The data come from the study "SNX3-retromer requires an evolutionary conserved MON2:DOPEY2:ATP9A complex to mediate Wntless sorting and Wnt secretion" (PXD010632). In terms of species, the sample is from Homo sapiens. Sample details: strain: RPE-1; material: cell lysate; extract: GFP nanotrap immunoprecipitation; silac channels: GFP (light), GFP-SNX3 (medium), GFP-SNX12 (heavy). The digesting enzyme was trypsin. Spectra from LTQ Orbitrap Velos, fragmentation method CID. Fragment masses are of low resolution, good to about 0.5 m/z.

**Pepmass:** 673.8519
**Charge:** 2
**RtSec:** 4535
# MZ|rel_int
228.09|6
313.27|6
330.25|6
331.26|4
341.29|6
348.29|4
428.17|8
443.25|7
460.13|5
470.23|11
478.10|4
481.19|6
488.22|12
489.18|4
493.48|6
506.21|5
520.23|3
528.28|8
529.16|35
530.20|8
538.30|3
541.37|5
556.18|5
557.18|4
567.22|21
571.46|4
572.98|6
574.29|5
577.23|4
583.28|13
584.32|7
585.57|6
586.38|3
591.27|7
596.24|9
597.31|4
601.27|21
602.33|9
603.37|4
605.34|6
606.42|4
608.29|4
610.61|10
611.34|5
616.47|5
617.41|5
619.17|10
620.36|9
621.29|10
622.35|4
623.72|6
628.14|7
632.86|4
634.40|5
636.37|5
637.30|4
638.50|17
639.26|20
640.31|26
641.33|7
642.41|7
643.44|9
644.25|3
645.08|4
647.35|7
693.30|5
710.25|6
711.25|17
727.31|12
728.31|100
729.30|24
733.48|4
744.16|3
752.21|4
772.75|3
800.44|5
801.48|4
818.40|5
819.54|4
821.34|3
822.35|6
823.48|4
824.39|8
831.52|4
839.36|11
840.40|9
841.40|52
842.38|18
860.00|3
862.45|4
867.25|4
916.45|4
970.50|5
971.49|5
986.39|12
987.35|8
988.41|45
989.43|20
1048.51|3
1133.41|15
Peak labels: 428.17 -> y3, 529.16 -> y4, 728.31 -> y6, 841.40 -> y7, 988.41 -> y8, 506.21 -> b5, 619.17 -> b6, 818.40 -> b8, 639.26 -> y5-H2O, 640.31 -> y5-NH3, 710.25 -> y6-H2O, 711.25 -> y6-NH3, 970.50 -> y8-H2O, 228.09 -> b3-H2O, 488.22 -> b5-H2O, 601.27 -> b6-H2O, 800.44 -> b8-H2O, 530.20 -> y4 M+1, 602.33 -> b6-H2O M+1, 641.33 -> y5-NH3 M+1, 729.30 -> y6 M+1, 842.38 -> y7 M+1, 989.43 -> y8 M+1
Sequence: TGSIFLAQTQDR[Label:13C(6)15N(4)], 0.99
Chemical formula: C51[13C]6H93N13[15N]4O20 | Backbone bonds with an ion: 5 of 11 | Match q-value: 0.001 | Protein's organism: Homo sapiens | Order not fixed by the main ion series: T1-I4, A7-Q8, Q10-R12